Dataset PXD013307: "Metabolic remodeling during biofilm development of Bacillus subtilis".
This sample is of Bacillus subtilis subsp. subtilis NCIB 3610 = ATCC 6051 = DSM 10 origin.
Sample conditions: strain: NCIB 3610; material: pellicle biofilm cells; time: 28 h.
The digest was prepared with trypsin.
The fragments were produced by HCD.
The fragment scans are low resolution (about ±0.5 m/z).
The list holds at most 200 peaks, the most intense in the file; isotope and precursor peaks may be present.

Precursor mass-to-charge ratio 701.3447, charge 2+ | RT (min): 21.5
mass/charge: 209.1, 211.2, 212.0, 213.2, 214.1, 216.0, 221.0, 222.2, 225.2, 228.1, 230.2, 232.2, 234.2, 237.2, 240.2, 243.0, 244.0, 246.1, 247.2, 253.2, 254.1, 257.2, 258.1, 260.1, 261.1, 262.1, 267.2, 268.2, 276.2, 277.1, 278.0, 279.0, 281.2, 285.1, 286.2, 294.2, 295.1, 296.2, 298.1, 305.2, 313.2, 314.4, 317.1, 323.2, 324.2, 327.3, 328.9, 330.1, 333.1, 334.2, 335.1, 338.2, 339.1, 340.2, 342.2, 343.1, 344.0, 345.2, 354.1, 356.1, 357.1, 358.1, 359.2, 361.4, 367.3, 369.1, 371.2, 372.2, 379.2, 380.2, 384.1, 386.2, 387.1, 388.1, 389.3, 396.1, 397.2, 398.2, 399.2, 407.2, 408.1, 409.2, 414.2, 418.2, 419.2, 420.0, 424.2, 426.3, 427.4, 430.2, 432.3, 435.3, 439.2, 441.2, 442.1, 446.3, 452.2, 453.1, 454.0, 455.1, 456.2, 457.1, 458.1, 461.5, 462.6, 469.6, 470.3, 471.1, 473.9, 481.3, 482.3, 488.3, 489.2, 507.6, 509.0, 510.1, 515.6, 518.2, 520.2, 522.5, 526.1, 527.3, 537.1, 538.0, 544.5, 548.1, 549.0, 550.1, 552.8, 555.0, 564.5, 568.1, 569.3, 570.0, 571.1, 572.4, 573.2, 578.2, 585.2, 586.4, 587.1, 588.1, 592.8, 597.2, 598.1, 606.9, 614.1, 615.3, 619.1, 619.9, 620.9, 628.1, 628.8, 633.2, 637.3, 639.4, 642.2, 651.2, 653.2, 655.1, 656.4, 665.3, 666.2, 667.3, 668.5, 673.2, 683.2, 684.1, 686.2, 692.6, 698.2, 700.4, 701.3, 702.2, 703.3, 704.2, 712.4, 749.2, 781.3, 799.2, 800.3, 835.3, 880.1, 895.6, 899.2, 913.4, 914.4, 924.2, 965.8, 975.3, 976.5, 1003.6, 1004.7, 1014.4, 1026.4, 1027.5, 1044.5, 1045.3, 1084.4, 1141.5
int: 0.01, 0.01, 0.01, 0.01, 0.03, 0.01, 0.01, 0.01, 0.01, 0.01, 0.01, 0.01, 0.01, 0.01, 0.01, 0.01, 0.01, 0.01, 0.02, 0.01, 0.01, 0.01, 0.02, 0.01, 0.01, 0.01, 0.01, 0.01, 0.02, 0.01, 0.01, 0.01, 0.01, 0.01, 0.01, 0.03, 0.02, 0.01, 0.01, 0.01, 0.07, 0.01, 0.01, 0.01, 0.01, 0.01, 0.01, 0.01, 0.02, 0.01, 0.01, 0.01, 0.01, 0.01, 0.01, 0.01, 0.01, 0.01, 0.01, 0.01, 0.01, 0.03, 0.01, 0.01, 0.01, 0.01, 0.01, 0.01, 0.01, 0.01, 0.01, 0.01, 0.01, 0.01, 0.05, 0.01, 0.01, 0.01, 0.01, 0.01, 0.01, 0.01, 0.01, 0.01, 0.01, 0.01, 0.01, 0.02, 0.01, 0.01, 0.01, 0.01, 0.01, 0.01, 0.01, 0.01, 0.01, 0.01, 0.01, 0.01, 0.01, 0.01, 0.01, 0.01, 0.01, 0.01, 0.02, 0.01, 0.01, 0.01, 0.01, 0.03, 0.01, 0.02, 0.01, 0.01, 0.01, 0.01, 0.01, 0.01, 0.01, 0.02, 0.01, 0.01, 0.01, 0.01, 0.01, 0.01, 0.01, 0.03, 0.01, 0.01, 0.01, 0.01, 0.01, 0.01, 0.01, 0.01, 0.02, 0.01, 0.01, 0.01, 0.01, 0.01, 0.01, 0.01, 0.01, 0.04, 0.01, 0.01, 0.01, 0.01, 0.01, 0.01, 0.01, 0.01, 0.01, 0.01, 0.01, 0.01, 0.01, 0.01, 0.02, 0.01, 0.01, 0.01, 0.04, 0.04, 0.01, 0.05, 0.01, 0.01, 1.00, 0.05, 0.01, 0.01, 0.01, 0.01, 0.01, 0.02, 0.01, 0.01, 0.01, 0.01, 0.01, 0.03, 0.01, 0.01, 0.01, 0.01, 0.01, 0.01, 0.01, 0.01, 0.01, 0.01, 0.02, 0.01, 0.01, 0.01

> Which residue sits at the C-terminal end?
That is lysine (K).

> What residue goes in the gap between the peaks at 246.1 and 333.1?
The residue matching the gap of 87.0 is serine (S), residue mass 87.0.

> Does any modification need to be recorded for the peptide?
No modification to report.

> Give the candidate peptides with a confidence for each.
TAGQMNTIDHSVK (0.99)

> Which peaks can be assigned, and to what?
  692.6 prec-18^2
  615.3 y11^2
  913.4 y8
  358.1 b4
  470.3 y4
  333.1 y3
  585.2 y5
  1044.5 y9
  1045.3 y9 isotope
  698.2 y6
  914.4 y8 isotope
  452.2 y4-18
  330.1 a4
  686.2 b7-18
  568.1 y5-17
  212.0 b3-18
  453.1 y4-18 isotope
  246.1 y2